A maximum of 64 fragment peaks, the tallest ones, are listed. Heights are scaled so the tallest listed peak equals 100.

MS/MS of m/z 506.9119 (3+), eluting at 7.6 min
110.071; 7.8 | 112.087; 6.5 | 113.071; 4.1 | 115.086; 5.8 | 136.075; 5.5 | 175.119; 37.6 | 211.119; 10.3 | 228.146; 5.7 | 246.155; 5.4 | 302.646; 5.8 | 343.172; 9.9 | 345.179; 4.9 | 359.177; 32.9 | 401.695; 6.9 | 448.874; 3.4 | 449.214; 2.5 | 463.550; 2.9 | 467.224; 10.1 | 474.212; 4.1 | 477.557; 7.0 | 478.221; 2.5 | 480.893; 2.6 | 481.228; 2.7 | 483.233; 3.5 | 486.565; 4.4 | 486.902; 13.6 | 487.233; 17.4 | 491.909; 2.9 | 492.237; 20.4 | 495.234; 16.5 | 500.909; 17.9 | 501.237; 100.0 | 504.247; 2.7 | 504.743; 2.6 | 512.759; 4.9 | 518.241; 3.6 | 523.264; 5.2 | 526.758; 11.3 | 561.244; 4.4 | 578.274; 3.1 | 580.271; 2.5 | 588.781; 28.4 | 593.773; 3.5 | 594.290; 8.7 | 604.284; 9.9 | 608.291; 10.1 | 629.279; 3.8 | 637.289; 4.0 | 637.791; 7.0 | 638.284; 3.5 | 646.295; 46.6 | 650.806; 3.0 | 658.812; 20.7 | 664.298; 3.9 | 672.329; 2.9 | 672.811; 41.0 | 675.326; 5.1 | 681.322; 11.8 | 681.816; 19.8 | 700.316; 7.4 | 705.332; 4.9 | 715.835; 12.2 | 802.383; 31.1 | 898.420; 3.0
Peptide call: ARDMSRPTHYER
Certainty: confident, 99%
Calculated monoisotopic mass: 1517.7157 Da | Error: -1.2 ppm | Bond coverage: 11 of 11 | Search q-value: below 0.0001 | Protein match: beta-galactosidase (Amuc_0824, B2UQC2) | Organism: Akkermansia muciniphila | Observed mass: 1517.714 Da | Stretches of unproven order: none
Fragment assignments: y1 = 175.119; y3 = 467.224; y4 = 604.284; y4^2+ = 302.646; y5 = 705.332; y6 = 802.383; y6^2+ = 401.695; y8^2+ = 523.264; y9^2+ = 588.781; y10^2+ = 646.295; y11^3+ = 483.233; b2 = 228.146; b3 = 343.172; b4 = 474.212; b5 = 561.244; b6^2+ = 359.177; b9^2+ = 526.758; b10^2+ = 608.291; b11^2+ = 672.811; y3-H2O = 449.214; y9-NH3^2+ = 580.271; y10-H2O^2+ = 637.289; y11-NH3^2+ = 715.835; b2-NH3 = 211.119; b6-NH3 = 700.316; b8-NH3 = 898.420; b9-NH3^2+ = 518.241; b11-NH3^2+ = 664.298; precursor-H2O^3+ = 500.909; precursor-NH3^3+ = 501.237; imm(H) = 110.071; imm(R-NH3) = 112.087; imm(Y) = 136.075

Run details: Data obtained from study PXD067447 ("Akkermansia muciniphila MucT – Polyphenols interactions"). Taxonomy: Akkermansia muciniphila ATCC BAA-835. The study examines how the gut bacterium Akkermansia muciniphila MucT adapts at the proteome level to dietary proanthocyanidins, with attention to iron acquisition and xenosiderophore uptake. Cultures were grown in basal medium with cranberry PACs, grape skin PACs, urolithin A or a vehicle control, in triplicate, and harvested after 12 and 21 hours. Sample conditions: strain: MucT (ATCC BAA-835); material: cells; medium: basal medium; treatment: vehicle control; time: 21 h. The enzyme used for digestion was trypsin. Acquired on Orbitrap Exploris 480 with HCD.